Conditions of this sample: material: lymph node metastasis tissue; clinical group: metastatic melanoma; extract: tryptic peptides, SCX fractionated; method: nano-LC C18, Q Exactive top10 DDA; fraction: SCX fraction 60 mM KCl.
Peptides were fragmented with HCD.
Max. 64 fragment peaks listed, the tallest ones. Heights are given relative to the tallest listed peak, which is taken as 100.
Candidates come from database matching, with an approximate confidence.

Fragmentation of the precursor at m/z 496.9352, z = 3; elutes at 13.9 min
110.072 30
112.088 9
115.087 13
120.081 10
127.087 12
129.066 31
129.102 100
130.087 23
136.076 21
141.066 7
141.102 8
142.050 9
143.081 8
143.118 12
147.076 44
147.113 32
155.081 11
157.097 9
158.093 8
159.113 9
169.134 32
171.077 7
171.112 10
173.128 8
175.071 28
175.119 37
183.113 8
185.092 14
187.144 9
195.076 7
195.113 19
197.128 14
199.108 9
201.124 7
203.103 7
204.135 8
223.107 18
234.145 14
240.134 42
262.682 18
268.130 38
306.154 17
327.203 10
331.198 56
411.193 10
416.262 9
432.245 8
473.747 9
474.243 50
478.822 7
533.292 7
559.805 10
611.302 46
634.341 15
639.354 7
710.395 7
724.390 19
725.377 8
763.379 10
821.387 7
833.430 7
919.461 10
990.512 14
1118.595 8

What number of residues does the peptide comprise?
15 residues long.

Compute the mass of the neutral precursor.
That works out to 1487.784 Da: (m/z − 1.00728) × 3.

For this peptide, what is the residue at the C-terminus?
Lysine (K)

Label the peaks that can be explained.
147.113 = y1 +K, 234.145 = y2 +S, 331.198 = y3 +P, 432.245 = y4 +T, 533.292 = y5 +T, 634.341 = y6 +T, 763.379 = y7 +E, 990.512 = y10 +AGV, 1118.595 = y11 +K, 559.805 = y11++, 175.071 = b2 +SS, 129.102 = y1-H2O, 130.087 = y1-NH3, 157.097 = y3-H2O++, 147.076 = a2

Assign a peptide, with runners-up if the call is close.
SSPVKAGVETTTPSK
Conf.: 99%